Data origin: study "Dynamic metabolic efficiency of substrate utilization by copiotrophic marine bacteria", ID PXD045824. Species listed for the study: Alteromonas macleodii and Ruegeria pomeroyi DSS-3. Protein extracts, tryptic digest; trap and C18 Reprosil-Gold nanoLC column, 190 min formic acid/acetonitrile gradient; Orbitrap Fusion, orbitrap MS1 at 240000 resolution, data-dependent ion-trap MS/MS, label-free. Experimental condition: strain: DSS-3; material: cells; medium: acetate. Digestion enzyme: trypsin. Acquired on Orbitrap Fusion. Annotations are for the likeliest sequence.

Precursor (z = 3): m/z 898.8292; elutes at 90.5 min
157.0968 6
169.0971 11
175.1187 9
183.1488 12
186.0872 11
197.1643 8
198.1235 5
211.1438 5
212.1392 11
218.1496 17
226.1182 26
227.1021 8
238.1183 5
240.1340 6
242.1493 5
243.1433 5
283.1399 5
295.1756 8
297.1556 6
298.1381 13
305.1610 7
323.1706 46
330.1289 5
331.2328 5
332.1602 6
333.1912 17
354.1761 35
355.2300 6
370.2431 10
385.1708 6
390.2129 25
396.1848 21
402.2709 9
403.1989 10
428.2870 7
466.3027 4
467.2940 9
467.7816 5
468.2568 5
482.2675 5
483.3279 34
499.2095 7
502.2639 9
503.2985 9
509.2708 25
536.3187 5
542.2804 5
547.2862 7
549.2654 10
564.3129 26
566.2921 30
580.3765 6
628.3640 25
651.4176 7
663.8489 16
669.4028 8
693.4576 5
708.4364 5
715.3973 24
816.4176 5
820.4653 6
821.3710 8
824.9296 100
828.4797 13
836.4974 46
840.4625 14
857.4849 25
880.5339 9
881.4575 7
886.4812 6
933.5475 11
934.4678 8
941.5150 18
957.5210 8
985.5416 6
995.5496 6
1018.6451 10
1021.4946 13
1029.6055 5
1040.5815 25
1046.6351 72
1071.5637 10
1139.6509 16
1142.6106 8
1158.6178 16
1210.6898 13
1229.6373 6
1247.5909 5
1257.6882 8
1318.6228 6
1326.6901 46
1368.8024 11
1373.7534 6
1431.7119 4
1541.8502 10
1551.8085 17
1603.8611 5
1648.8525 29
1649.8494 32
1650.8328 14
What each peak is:
218.1496 → y(2)+ +AK
331.2328 → y(3)+ +L
402.2709 → y(4)+ +A
628.3640 → y(6)+ +PE
715.3973 → y(7)+ +S
828.4797 → y(8)+ +I
957.5210 → y(9)+ +E
1071.5637 → y(10)+ +N
1142.6106 → y(11)+ +A
1229.6373 → y(12)+ +S
1326.6901 → y(13)+ +P
663.8489 → y(13)++
1551.8085 → y(15)+ +PQ
1648.8525 → y(16)+ +P
824.9296 → y(16)++
370.2431 → b(3)+ +KQI
483.3279 → b(4)+ +I
580.3765 → b(5)+ +P
651.4176 → b(6)+ +A
708.4364 → b(7)+ +G
836.4974 → b(8)+ +Q
933.5475 → b(9)+ +P
1046.6351 → b(10)+ +L
1368.8024 → b(13)+ +PPQ
816.4176 → y(16)-NH3++
240.1340 → b(2)-NH3+
466.3027 → b(4)-NH3+
1029.6055 → b(10)-NH3+
1018.6451 → a(10)+
169.0971 → internal PA
183.1488 → internal IP-CO
186.0872 → internal GQ
198.1235 → internal QP-CO
211.1438 → internal IP
226.1182 → internal QP
227.1021 → internal PE
242.1493 → internal QI
283.1399 → internal GQP
298.1381 → internal PEA
323.1706 → internal PPQ
354.1761 → internal PAGQ
385.1708 → internal SPEA
564.3129 → internal PAGQPL
1649.8494 → y(16)+ iso1
Top candidate: KQIIPAGQPLPPQPSANEISPEALAK
Est. probability: 0.99
PTMs: none
Monoisotopic mass: 2693.4752 Da
Cleavages seen: 20 of 25
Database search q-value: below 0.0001
Protein match: GcrA cell cycle regulator (SPO0956, Q5LUU6)
Location: 107-132
Protein's organism: Ruegeria pomeroyi
Observed mass: 2693.466 Da
Order not shown by the fragments: K1-I3, P12-Q13, P21-E22, A25-K26